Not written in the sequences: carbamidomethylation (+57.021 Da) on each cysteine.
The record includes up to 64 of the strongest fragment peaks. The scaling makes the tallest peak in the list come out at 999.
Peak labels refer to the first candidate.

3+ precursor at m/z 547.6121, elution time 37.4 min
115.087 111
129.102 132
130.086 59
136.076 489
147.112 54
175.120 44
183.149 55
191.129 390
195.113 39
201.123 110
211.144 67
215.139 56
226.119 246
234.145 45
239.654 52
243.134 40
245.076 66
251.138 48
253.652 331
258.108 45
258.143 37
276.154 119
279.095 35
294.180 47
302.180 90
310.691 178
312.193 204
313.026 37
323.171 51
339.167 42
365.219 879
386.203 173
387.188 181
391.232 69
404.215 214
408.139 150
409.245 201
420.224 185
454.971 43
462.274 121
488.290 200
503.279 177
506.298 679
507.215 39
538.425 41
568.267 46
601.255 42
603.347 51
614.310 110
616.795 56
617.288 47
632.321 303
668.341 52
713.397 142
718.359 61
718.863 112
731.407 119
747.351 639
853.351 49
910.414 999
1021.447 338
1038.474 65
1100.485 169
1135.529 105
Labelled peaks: 910.41 y7; 506.30 b5; 747.35 y6; 136.08 Imm-Y; 1021.45 y8-NH3; 632.32 y5; 226.12 int PQ; 404.22 y3; 312.19 b3; 409.25 b4; 488.29 b5-H2O; 420.22 int PPPQ; 387.19 y3-NH3; 503.28 y4; 386.20 y3-H2O; 408.14 int YDE; 713.40 b7-H2O; 129.10 y1-H2O; 276.15 y2; 731.41 b7; 614.31 y5-H2O; 1135.53 y9; 391.23 b4-H2O; 211.14 b2; 245.08 int DE; 1038.47 y8; 130.09 y1-NH3; 616.80 y10^2; 215.14 int LT; 183.15 a2; 147.11 y1; 323.17 int PPQ; 603.35 b6; 294.18 b3-H2O; 568.27 y9^2; 258.11 int QE; 195.11 int PP; 258.14 y2-H2O
Match: PLTPPPQYDEVQEK
Posterior probability: 0.99
Molecular formula: C74H113N17O25
Precursor mass error: +3.1 ppm
Protein match: Transmembrane protein 51 (TMEM51, Q9NW97)
Residues: 232-245
Species: Homo sapiens
Precursor neutral mass: 1639.814 Da

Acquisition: The material is from Homo sapiens. Fragmentation type: HCD.